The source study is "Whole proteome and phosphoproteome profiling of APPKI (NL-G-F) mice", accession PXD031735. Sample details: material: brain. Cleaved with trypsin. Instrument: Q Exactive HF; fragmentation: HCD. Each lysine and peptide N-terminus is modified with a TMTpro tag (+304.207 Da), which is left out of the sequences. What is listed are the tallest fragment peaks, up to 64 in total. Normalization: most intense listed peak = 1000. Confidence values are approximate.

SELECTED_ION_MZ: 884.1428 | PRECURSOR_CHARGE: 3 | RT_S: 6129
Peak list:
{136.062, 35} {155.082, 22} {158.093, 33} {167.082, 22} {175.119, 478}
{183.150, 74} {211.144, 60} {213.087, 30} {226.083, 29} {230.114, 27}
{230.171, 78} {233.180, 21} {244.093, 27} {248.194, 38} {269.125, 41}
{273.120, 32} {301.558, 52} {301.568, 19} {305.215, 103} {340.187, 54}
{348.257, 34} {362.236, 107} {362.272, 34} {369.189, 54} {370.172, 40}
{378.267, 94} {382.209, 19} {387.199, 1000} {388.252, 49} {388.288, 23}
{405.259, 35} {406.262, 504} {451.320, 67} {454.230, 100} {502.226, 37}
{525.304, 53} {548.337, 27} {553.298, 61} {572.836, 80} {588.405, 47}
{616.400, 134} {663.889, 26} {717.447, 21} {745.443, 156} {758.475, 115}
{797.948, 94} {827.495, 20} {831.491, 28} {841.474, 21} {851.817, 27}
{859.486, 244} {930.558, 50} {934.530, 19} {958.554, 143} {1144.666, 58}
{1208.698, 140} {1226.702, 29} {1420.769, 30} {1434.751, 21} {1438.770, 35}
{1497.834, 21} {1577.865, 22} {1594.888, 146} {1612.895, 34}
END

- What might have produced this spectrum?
  TPLENVPGNLS[Phospho]PIKDPDR
Conf.: 0.99

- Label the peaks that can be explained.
  175.119 [y1] | 387.199 [y3] | 502.226 [y4] | 934.530 [y5] | 1144.666 [y7] | 572.836 [y7^2] | 406.262 [b1] | 616.400 [b3] | 745.443 [b4] | 859.486 [b5] | 958.554 [b6] | 158.093 [y1-17] | 273.120 [y2-17] | 369.189 [y3-18] | 370.172 [y3-17] | 663.889 [y9-98^2] | 1497.834 [y11-98] | 1594.888 [y12-98] | 797.948 [y12-98^2] | 841.474 [b5-18] | 378.267 [a1] | 588.405 [a3] | 717.447 [a4] | 831.491 [a5] | 930.558 [a6] | 155.082 [internal PG] | 183.150 [internal PL-28] | 211.144 [internal PL] | 213.087 [internal DP] | 226.083 [internal EN-18] | 244.093 [internal EN] | 269.125 [internal PGN] | 340.187 [internal PLE] | 382.209 [internal PGNL] | 454.230 [internal PLEN] | 548.337 [internal KD] | 553.298 [internal PLENV] | 758.475 [internal PIKD] | 305.215 [whole tag]

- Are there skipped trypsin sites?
  1 skipped, after K14.

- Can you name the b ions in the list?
  b1, b3, b4, b5 and b6.

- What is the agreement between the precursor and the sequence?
  m/z calculated: 884.1414. Resulting error: +1.6 ppm.

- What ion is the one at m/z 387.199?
  The ion y3 accounts for m/z 387.199: the last 3 residues (PDR), charge 1+.